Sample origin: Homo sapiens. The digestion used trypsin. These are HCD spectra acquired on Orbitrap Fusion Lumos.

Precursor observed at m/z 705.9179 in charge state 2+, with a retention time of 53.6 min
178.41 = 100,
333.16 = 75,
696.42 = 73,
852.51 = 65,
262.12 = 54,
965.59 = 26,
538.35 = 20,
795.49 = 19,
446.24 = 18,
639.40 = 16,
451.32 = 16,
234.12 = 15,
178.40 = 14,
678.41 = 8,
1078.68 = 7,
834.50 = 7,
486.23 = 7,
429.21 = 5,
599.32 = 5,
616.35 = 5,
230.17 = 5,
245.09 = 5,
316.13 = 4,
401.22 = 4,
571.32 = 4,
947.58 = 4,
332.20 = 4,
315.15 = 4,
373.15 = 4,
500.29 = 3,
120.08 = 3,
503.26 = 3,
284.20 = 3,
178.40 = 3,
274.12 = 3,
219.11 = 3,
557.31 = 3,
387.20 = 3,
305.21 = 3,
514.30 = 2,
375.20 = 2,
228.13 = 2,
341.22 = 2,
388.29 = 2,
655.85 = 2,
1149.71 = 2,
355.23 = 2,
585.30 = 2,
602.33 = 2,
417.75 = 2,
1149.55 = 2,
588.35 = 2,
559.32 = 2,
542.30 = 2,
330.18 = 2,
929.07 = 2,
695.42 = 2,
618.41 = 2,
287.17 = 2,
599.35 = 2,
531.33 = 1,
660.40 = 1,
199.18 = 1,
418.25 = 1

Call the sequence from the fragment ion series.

The 2+ precursor ion, m/z 705.9179, has neutral mass 1409.821 Da.

Reading the y ions from the C-terminus, with water plus a proton (19.018) as the start:
y1 451.32: +432.30 = K(+304.21)
y2 538.35: +87.03 = S
y3 639.40: +101.05 = T
y4 696.42: +57.02 = G
y5 795.49: +99.07 = V
y6 852.51: +57.02 = G
y7 965.59: +113.08 = L/I
y8 1078.68: +113.09 = L/I
y9 1149.71: +71.03 = A
Interval from the last y ion to the full peptide (MH+): 261.12 = perhaps F + N (order unknown)

b series from the N-terminal end, starting value H+ (1.007):
b2 262.12: +261.11 = perhaps F + N (order unknown)
b3 333.16: +71.04 = A
b4 446.24: +113.08 = L/I
b5 559.32: +113.08 = L/I
b6 616.35: +57.03 = G

The steps fix (261.11 Da)ALLGVGTSK[TMTpro], where a mass stands for residues that they leave open. L is written for L/I.

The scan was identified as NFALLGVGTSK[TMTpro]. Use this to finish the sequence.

261.11 Da is NF, whose residues add up to 261.111.
Whole peptide: calculated 1409.820 Da, measured 1409.821.

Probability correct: 99%
Annotated peaks: b3 (333.16), y4 (696.42), y6 (852.51), b2 (262.12), y7 (965.59), y2 (538.35), y5 (795.49), b4 (446.24), y3 (639.40), y1 (451.32), a2 (234.12), y4-H2O (678.41), y8 (1078.68), y6-H2O (834.50), b4-NH3 (429.21), b6-NH3 (599.32), b6 (616.35), b2-NH3 (245.09), b3-NH3 (316.13), y7-H2O (947.58), int FAL (332.20), b3-H2O (315.15), F immonium (120.08), int LLG (284.20), int FA (219.11), whole tag (305.21), y9 (1149.71), int ALLG (355.23), y6-H2O^2 (417.75), a6 (588.35), b5 (559.32), b5-NH3 (542.30), y8-NH3^2 (531.33), y6-NH3^2 (418.25)